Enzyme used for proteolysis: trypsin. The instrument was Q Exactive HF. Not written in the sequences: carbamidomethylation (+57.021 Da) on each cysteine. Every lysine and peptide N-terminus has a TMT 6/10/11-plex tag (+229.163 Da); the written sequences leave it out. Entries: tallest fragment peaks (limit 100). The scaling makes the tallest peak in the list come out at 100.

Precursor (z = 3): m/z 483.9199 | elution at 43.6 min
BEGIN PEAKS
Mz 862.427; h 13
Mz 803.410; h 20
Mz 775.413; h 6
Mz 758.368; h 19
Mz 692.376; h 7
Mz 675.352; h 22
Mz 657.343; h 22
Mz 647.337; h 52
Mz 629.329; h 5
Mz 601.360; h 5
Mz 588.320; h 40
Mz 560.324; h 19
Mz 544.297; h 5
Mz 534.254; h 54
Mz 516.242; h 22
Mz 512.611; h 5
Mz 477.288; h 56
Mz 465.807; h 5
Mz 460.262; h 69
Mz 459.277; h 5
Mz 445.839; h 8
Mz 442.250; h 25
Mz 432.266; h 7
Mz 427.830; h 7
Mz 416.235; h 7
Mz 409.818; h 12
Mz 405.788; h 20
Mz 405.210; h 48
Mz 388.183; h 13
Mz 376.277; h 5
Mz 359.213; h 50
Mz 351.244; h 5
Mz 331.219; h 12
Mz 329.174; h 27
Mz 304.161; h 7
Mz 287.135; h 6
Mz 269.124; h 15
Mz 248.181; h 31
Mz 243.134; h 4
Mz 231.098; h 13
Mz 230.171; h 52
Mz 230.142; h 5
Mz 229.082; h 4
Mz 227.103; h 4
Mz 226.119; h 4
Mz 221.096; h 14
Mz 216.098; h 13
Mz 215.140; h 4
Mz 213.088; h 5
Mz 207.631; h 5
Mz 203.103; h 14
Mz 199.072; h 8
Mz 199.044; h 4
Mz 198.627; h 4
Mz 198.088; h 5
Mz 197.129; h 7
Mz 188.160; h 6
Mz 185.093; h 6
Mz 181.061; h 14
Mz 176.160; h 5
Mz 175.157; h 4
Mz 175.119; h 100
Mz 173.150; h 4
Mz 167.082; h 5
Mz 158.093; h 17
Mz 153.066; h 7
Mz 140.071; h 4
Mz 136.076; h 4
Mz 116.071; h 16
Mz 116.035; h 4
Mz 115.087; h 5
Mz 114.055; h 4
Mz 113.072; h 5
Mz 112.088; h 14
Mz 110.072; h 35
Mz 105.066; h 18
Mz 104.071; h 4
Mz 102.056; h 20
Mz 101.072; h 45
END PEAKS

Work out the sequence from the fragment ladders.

The precursor, m/z 483.9199 with charge state 3+, has neutral mass 1448.738 Da.

The y ions, taken from the C-terminus, build up from water plus a proton (19.018):
y1 175.119: +156.101 = R
y2 304.161: +129.042 = E
y3 405.210: +101.049 = T
y4 534.254: +129.044 = E
y5 647.337: +113.083 = L/I
y7 862.427: +215.090 = a gap (could be N + T, or Q + S, in either order)
From the last y ion to the intact peptide (MH+): 587.32 = an open gap

b ions: N-terminus first, starting mass one proton (1.007):
b1 359.213: +358.206 = E with the terminal +229.16
b2 460.262: +101.049 = T
b3 588.320: +128.058 = Q
b4 675.352: +87.032 = S
b5 803.410: +128.058 = Q

The spectrum is assigned to ETQSQLETER, calculated mass 1448.731 Da. The ladders do not distinguish L from I.

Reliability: high, 99%
Peak labels: 175.119 (y1); 460.262 (b2); 534.254 (y4); 230.171 (whole tag); 647.337 (y5); 359.213 (b1); 405.210 (y3); 101.072 (Imm-Q); 588.320 (b3); 442.250 (b2-18); 657.343 (b4-18); 516.242 (y4-18); 675.352 (b4); 102.056 (Imm-E); 803.410 (b5); 758.368 (y6-17); 560.324 (a3); 158.093 (y1-17); 203.103 (int(ET-28)); 112.088 (Imm-R-17); 388.183 (y3-17); 231.098 (int(ET)); 216.098 (int(QS)); 862.427 (y7); 331.219 (a1); 432.266 (a2); 304.161 (y2); 287.135 (y2-17); 775.413 (a5); 198.088 (int(QS-18)); 213.088 (int(ET-18)); 629.329 (y5-18); 215.140 (int(LE-28)); 243.134 (int(LE))